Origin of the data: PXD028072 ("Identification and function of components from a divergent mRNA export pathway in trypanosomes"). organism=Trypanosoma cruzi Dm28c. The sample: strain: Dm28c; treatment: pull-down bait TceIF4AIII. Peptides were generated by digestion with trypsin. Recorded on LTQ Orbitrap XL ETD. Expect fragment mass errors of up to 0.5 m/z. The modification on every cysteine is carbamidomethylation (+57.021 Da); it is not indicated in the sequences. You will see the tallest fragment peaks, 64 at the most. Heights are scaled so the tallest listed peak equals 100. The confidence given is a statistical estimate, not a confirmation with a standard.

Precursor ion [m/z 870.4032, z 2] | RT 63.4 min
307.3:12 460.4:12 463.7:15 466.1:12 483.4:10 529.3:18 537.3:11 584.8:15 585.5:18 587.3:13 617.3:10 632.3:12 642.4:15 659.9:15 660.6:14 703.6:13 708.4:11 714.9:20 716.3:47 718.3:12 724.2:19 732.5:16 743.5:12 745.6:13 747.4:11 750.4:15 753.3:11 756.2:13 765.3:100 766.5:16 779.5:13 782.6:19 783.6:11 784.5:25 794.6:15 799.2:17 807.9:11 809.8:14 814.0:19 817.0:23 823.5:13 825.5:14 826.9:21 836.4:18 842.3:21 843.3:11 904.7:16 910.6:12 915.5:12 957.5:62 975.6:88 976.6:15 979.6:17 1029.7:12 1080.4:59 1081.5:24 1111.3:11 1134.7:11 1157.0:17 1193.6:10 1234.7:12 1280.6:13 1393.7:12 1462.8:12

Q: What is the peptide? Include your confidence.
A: SCVLSITDVGDSDITSA (confident, 99%)

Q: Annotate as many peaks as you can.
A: 460.4 -> b4+, 529.3 -> b5-H2O+, 632.3 -> a6+, 642.4 -> b6-H2O+, 660.6 -> b6+, 708.4 -> y7+, 743.5 -> b7-H2O+, 765.3 -> y8+, 766.5 -> y8+ iso1, 957.5 -> b9-H2O+, 975.6 -> b9+, 976.6 -> b9+ iso1, 979.6 -> y10+, 1080.4 -> y11+, 1081.5 -> y11+ iso1, 1193.6 -> y12+, 1234.7 -> b12+, 1280.6 -> y13+, 1393.7 -> y14+, 1462.8 -> b14+

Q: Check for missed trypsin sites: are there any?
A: It has none.